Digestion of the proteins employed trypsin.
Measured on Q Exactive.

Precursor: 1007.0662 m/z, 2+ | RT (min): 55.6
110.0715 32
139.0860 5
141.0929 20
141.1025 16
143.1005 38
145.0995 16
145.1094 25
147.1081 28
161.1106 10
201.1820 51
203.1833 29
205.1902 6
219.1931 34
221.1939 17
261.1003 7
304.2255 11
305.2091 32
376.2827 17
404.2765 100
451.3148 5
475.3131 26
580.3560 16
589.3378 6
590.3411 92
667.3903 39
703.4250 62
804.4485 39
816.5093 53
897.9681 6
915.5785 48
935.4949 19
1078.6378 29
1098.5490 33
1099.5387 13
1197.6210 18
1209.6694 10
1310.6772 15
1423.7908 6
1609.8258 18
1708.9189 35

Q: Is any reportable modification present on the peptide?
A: Yes: an iTRAQ 8-plex tag on the N-terminus and an iTRAQ 8-plex tag on K11.

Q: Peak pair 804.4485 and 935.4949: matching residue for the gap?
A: With a residue mass of 131.0405, methionine (M) matches the gap of 131.0464.

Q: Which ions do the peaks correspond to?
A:
- y2, 580.3560
- y3, 667.3903
- y4, 804.4485
- y5, 935.4949
- y6, 1098.5490
- y7, 1197.6210
- y9, 1423.7908
- y11, 1609.8258
- b1, 404.2765
- b2, 475.3131
- b3, 590.3411
- b4, 703.4250
- b5, 816.5093
- b6, 915.5785
- b7, 1078.6378
- b8, 1209.6694
- a1, 376.2827
- immonium H, 110.0715
- whole tag, 305.2091

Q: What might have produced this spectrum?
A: (+304.21)-VADLLVYMHSK(+304.21)E
Est. probability: 99%

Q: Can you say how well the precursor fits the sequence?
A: -2.4 ppm, based on a calculated m/z of 1007.0686.